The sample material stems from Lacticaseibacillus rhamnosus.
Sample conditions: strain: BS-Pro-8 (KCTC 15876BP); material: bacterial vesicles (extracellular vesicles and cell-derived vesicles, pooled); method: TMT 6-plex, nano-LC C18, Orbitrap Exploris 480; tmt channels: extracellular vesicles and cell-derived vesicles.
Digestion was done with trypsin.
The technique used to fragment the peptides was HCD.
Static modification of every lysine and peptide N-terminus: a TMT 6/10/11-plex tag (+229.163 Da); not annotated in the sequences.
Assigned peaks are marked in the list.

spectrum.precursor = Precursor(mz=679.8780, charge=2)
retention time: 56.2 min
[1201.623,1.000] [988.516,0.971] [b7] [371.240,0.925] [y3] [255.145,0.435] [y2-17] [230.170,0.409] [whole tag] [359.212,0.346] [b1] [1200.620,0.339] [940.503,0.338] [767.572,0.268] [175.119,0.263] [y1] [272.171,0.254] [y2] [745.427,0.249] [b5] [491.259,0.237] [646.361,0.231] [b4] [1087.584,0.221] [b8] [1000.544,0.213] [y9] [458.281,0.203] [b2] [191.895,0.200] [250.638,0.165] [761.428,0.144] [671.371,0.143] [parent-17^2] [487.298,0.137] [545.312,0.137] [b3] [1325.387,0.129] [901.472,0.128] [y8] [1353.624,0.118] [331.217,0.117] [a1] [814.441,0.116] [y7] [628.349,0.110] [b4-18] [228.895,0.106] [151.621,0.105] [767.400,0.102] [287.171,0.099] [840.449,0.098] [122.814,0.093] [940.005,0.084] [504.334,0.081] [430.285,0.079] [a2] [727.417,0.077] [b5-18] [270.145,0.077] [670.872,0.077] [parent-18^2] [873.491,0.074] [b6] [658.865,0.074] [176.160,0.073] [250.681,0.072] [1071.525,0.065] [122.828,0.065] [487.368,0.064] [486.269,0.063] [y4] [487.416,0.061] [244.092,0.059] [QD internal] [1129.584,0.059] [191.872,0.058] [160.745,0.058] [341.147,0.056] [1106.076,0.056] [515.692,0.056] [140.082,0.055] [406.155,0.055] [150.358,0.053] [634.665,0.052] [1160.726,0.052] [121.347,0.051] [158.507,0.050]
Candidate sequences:
#1 EVSTVQDVPR (0.99)
Formula: C55[13C]4H100N15[15N]O20 | Monoisotopic mass: 1357.7404 Da | Precursor error: +0.7 ppm | Explained intensity: 54% | Bond coverage: 9 of 9 | Protein's organism: Lacticaseibacillus rhamnosus | Precursor neutral mass: 1357.741 Da | Order not fixed by the main ion series: none